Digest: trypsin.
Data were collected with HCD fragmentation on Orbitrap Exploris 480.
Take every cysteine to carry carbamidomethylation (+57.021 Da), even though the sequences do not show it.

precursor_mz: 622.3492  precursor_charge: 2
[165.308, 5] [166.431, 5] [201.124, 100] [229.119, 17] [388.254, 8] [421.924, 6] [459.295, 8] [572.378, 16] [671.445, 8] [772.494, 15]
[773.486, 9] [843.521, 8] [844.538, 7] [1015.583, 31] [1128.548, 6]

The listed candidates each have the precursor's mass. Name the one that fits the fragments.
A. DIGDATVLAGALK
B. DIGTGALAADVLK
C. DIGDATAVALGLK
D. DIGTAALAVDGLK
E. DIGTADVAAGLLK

Answer: A

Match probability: 0.99
Fragment annotation:
a2	201.12
y11	1015.58
b2	229.12
y6	572.38
y8	772.49
y9	843.52
y4	388.25
y7	671.45
y5	459.30